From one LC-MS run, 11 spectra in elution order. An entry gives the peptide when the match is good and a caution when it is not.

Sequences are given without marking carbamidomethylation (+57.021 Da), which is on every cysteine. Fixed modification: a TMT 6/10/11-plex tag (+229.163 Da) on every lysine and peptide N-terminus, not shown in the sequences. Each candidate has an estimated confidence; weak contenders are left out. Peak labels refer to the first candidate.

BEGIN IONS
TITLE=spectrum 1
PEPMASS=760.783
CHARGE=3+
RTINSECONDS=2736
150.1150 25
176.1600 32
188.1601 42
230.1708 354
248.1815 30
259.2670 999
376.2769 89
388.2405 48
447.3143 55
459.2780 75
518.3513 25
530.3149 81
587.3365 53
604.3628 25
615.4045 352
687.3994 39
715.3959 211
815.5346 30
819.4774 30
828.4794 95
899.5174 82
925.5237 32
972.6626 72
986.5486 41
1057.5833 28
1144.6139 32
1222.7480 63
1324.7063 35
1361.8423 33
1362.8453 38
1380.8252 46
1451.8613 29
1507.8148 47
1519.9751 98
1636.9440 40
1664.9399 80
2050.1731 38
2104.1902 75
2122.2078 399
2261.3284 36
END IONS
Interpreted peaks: 376.28 y1+ +K | 447.31 y2+ +A | 518.35 y3+ +A | 615.40 y4+ +P | 972.66 y5+ +K | 1222.75 y7+ +SY | 1380.83 y9+ +SA | 1451.86 y10+ +A | 388.24 b2+ +GT | 459.28 b3+ +A | 530.31 b4+ +A | 587.34 b5+ +G | 715.40 b6+ +Q | 828.48 b7+ +L | 899.52 b8+ +A | 986.55 b9+ +S | 1057.58 b10+ +A | 1144.61 b11+ +S | 1664.94 b13+ +YK | 687.40 a6+ | 1636.94 a13+ | 230.17 cleaved tag
Match: GTAAGQLASASYKPAAK with an M+1 precursor, secure, 99%

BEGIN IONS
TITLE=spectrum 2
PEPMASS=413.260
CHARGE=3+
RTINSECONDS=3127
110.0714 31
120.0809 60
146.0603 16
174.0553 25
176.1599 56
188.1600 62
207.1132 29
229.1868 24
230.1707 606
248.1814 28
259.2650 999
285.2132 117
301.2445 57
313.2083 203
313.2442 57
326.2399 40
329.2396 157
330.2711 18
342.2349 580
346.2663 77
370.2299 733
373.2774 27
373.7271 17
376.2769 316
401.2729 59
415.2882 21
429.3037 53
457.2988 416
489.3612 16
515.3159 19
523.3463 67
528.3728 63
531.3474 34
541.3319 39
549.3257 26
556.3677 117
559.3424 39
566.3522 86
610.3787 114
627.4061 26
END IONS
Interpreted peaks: 376.28 y1+ +K | 523.35 y2+ +F | 610.38 y3+ +S | 329.24 b1+ +V | 457.30 b2+ +Q | 556.37 b3+ +V | 627.41 b4+ +A | 301.24 a1+ | 429.30 a2+ | 528.37 a3+ | 120.08 imm F | 230.17 cleaved tag
Match: VQVASFK with an M+1 precursor, probable, 90%

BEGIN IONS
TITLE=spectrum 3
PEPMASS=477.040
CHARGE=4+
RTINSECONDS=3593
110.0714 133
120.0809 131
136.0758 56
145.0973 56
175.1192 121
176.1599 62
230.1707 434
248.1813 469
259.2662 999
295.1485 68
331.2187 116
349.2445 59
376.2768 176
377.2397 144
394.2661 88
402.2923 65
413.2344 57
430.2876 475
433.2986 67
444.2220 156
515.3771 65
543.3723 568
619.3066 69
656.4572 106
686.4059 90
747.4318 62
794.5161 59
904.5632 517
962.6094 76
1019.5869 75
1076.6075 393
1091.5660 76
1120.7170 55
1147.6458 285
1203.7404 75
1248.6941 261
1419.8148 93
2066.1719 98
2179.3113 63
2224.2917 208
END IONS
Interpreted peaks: 175.12 y1+ +R | 904.56 y6+ | 1019.59 y7+ +N(deam) | 1076.61 y8+ +G | 1147.65 y9+ +A | 1248.69 y10+ +T | 331.22 b1+ +T | 430.29 b2+ +V | 543.37 b3+ +I | 656.46 b4+ +I | 402.29 a2+ | 515.38 a3+ | 120.08 imm F | 230.17 cleaved tag
Match: TVIITAGN(deam)GAFKPR with an M+1 precursor, favoured, 65% / something unlisted, outside chance, 35%

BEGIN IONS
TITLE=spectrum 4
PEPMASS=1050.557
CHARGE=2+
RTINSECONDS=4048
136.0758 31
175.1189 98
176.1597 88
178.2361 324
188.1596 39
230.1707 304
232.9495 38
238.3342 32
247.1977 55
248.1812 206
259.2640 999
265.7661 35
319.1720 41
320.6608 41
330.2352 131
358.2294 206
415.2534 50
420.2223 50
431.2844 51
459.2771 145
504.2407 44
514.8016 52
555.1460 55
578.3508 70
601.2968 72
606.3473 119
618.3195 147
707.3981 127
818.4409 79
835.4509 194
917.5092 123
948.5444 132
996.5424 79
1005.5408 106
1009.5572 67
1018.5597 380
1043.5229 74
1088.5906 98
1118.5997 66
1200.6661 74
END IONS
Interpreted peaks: 175.12 y1+ +R | 319.17 y3+ +GS | 420.22 y4+ +T | 618.32 y6+ +PT | 818.44 y8+ +SL | 917.51 y9+ +V | 358.23 b1+ +Q | 459.28 b2+ +T | 606.35 b3+ +F | 707.40 b4+ +T | 835.45 b5+ +Q | 948.54 b6+ +L | 504.24 y5-NH3+ | 601.30 y6-NH3+ | 1200.67 y12-CH4SO+ | 330.24 a1+ | 431.28 a2+ | 578.35 a3+ | 230.17 cleaved tag
Match: QTFTQLM(ox)SVSLPTTGSR with an M+1 precursor, secure, 99%

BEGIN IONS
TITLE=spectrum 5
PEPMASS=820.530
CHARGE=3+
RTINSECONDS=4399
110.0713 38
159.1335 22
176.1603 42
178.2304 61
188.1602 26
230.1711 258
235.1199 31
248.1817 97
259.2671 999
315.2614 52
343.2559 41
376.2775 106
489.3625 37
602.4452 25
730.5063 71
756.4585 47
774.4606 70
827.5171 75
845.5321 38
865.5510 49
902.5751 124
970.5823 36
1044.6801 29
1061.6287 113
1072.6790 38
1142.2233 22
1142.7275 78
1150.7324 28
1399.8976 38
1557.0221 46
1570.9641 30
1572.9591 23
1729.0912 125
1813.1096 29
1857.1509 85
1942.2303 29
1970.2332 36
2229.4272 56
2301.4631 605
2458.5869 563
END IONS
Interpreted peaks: 376.28 y1+ +K | 489.36 y2+ +I | 602.45 y3+ +L | 730.51 y4+ +Q | 845.53 y5+ +D | 1557.02 y10+ | 343.26 b1+ +L | 902.58 b4+ +KSD | 1072.68 b6+ +GL | 1729.09 b10+ | 1857.15 b11+ +Q | 1970.23 b12+ +L | 827.52 y5-H2O+ | 315.26 a1+ | 1044.68 a6+ | 1942.23 a12+ | 2458.59 precursor+ | 230.17 cleaved tag
Match: LKSDGLALKDQLIK with an M+1 precursor, secure, 99%

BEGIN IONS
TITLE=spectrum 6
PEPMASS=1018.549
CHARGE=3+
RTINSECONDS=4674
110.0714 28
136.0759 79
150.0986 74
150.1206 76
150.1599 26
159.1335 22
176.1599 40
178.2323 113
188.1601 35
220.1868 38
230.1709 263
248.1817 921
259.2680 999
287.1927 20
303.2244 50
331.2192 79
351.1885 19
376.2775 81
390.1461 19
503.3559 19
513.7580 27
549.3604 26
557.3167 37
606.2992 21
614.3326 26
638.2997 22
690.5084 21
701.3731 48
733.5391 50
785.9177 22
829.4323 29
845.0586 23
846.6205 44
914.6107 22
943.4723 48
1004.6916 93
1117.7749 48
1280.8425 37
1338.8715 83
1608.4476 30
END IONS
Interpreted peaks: 376.28 y1+ +K | 733.54 y2+ +K | 846.62 y3+ +L | 1004.69 y5+ +SA | 1117.77 y6+ +L | 1280.84 y7+ +Y | 331.22 b1+ +T | 557.32 b3+ +PE | 614.33 b4+ +G | 701.37 b5+ +S | 829.43 b6+ +Q | 943.47 b7+ +N | 303.22 a1+ | 136.08 imm Y | 230.17 cleaved tag
Match: TPEGSQNM(ox)QGLYYGYLSALKK with an M+2 precursor, probable, 90% / TPEGSQNM(ox)Q(deam)GLYYGYLSALKK with an M+1 precursor, outside chance, 10%

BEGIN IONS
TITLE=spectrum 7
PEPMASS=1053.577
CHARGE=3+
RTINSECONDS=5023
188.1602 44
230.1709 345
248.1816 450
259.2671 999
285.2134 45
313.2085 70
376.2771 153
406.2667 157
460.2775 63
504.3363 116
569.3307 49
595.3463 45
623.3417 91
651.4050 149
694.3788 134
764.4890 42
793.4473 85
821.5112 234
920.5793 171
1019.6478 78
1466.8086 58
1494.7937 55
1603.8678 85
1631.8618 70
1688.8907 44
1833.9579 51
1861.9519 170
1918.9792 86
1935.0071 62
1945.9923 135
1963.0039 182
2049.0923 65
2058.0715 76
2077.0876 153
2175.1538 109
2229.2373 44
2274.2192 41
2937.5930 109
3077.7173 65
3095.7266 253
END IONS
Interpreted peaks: 376.28 y1+ +K | 1019.65 b5+ | 1963.00 y15-CH4SO+ | 406.27 a2+ | 230.17 cleaved tag
Match: GFDKLIN(deam)VWGADHHGYIPRM(ox)K, outside chance, 35% / QSTADRLLTHFARLLEEAAVDSEK, outside chance, 15% / GFDKLINVWGADHHGYIPRM(ox)K with an M+1 precursor, outside chance, 15% / something unlisted, outside chance, 35%

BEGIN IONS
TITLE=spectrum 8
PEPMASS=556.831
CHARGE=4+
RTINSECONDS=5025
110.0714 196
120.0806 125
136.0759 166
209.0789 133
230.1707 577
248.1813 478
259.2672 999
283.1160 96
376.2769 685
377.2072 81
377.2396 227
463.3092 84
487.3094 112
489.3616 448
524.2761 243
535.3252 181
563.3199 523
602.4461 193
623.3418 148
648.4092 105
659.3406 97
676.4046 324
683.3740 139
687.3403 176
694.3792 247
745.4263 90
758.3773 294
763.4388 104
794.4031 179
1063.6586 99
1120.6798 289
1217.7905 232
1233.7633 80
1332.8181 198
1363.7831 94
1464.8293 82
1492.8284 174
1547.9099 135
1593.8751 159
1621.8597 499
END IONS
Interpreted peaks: 376.28 y1+ +K | 489.36 y2+ +L | 602.45 y3+ +L | 1217.79 y6+ +KEE | 1332.82 y7+ +D | 1547.91 y9+ +SQ | 377.24 b1+ +F | 563.32 b2+ +W | 676.40 b3+ +L | 763.44 b4+ +S | 1363.78 b7+ +QDK | 1492.83 b8+ +E | 1621.86 b9+ +E | 745.43 b4-H2O+ | 535.33 a2+ | 648.41 a3+ | 1464.83 a8+ | 1593.88 a9+ | 487.31 internal KE | 120.08 imm F | 230.17 cleaved tag
Match: FWLSQDKEELLK with an M+1 precursor, secure, 99%

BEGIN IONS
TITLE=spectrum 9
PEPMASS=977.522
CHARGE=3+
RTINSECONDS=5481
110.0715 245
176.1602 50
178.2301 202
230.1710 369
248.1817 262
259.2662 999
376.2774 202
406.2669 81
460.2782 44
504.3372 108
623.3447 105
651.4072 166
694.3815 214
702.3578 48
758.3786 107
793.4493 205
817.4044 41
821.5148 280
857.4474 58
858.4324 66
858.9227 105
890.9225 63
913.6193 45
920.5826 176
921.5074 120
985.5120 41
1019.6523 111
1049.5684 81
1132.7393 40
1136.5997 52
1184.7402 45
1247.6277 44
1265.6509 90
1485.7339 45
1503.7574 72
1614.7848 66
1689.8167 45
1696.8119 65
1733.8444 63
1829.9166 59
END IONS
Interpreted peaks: 376.28 y1+ +K | 504.34 y2+ +Q | 651.41 y3+ +F | 821.51 y5+ +GL | 920.58 y6+ +V | 1019.65 y7+ +V | 1132.74 y8+ +L | 758.38 b4+ | 857.45 b5+ +V | 985.51 b6+ +Q | 460.28 b2-CH4SO+ | 623.34 b3-CH4SO+ | 694.38 b4-CH4SO+ | 793.45 b5-CH4SO+ | 921.51 b6-CH4SO+ | 1049.57 b7-CH4SO+ | 1136.60 b8-CH4SO+ | 1265.65 b9-CH4SO+ | 1503.76 b11-CH4SO+ | 1733.84 b13-CH4SO+ | 110.07 imm H | 230.17 cleaved tag
Match: M(ox)FYAVQQSEHTETLVVGLFQK with an M+1 precursor, secure, 98%

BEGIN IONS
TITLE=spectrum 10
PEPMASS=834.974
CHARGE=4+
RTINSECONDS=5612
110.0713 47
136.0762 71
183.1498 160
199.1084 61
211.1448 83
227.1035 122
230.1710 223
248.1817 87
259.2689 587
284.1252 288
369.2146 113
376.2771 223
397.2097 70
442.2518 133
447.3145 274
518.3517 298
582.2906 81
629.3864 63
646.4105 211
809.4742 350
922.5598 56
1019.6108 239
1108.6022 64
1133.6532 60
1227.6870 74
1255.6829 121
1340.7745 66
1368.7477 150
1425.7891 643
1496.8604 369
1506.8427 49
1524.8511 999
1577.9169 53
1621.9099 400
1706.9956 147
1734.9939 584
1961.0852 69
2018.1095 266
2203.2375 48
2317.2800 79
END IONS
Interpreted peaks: 376.28 y1+ +K | 447.31 y2+ +A | 518.35 y3+ +A | 646.41 y4+ +Q | 809.47 y5+ +Y | 922.56 y6+ +I | 1019.61 y7+ +P | 1133.65 y8+ +N | 442.25 b2+ +PD | 1255.68 b8+ | 1425.79 b10+ +IG | 1524.85 b11+ +V | 1621.91 b12+ +P | 1734.99 b13+ +I | 1961.09 b15+ +PE | 2018.11 b16+ +G | 629.39 y4-NH3+ | 1506.84 b11-H2O+ | 1227.69 a8+ | 1496.86 a11+ | 1707.00 a13+ | 183.15 internal PI-CO | 199.11 internal PE-CO | 211.14 internal PI | 227.10 internal PE | 284.13 internal PEG | 397.21 internal IPEG | 582.29 internal PEGIAN | 110.07 imm H | 136.08 imm Y | 230.17 cleaved tag
Match: PDIRPHYFIGVPIPEGIANPIYQAAK with an M+2 precursor, secure, 98%

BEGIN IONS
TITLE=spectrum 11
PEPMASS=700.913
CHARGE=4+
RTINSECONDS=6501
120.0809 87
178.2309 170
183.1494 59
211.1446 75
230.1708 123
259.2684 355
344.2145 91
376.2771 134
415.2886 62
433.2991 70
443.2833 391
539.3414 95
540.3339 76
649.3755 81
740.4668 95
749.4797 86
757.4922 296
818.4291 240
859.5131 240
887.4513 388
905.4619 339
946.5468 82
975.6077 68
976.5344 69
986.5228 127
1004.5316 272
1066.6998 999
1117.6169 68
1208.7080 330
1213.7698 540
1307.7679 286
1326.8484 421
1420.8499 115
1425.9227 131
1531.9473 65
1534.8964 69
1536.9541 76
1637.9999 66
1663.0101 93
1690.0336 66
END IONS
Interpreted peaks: 757.49 y4+ | 1066.70 y7+ +PLV | 1213.77 y8+ +F | 1326.85 y9+ +I | 1425.92 y10+ +V | 344.21 b1+ +N | 443.28 b2+ +V | 540.33 b3+ +P | 818.43 b5+ +YD | 905.46 b6+ +S | 1004.53 b7+ +V | 1117.62 b8+ +L | 740.47 y4-NH3+ | 1536.95 y11-NH3+ | 887.45 b6-H2O+ | 986.52 b7-H2O+ | 415.29 a2+ | 976.53 a7+ | 183.15 internal PL-CO | 211.14 internal PL | 120.08 imm F | 230.17 cleaved tag
Match: NVPYDSVLEQVIFPLVPQKR with an M+1 precursor, secure, 99%

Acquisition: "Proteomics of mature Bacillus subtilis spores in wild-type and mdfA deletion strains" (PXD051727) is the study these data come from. Species of origin: Bacillus subtilis PY79. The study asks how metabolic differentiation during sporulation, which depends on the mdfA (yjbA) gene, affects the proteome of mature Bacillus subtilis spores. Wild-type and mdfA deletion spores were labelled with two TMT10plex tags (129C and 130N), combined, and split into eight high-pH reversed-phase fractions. The sample: strain: PY79; material: mature spores; extract: high pH reversed-phase peptide fraction; fraction: 7. Digestion of the proteins employed trypsin. Instrument used: Orbitrap Fusion.